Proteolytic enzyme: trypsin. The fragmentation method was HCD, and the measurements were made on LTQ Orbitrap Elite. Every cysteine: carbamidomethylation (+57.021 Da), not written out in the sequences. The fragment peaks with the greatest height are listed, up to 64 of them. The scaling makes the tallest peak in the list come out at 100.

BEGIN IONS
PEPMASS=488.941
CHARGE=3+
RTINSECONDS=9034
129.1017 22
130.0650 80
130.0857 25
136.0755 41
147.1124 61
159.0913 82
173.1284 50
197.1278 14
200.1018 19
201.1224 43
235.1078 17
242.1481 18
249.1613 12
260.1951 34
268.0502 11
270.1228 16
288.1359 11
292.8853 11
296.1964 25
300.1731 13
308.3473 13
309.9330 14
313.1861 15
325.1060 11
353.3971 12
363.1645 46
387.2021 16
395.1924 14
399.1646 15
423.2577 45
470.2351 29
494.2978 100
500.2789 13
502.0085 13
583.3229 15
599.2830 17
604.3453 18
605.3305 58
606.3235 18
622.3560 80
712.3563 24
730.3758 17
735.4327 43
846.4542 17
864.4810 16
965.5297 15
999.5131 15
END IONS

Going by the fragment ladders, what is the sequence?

Precursor m/z 488.941, charge 3+, neutral mass 1463.801 Da.

Reading the y ions from the C-terminus, with water plus a proton (19.018) as the start:
y1 147.1124: +128.0946 = K
y2 260.1951: +113.0827 = L/I
y3 423.2577: +163.0626 = Y
y4 494.2978: +71.0401 = A
y5 622.3560: +128.0582 = Q
y6 735.4327: +113.0767 = L/I
y7 864.4810: +129.0483 = E
y8 965.5297: +101.0487 = T
End of the y ladder to MH+: 499.28 = an unresolved gap

b series, N-terminal end first, starting from the mass of a proton (1.007):
b2 201.1224: +200.1151 = possibly L/I + S, or T + V
b4 500.2789: +299.1565 = possibly L/I + W
b6 730.3758: +230.0969 = possibly E + T, or M + V

Result: (200.1151 Da)(299.1565 Da)TELQAYLK, incomplete where a mass is shown. L stands for leucine or isoleucine, which have the same mass.

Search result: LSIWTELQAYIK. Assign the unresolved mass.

200.1151: LS, 200.116 by calculation
299.1565: IW, 299.163 by calculation
Total: 1463.802 Da calculated, 1463.801 Da from the precursor.

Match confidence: 99%
Fragment annotation:
129.1017 → y1-H2O
130.0857 → y1-NH3
136.0755 → immonium Y
147.1124 → y1
159.0913 → immonium W
173.1284 → a2
200.1018 → int QA
201.1224 → b2
235.1078 → int AY
242.1481 → int LQ
260.1951 → y2
270.1228 → int WT-H2O
288.1359 → int WT
296.1964 → b3-H2O
313.1861 → int LQA
363.1645 → int QAY
387.2021 → int SIW
423.2577 → y3
494.2978 → y4
500.2789 → b4
583.3229 → b5-H2O
605.3305 → y5-NH3
622.3560 → y5
712.3563 → b6-H2O
730.3758 → b6
735.4327 → y6
864.4810 → y7
965.5297 → y8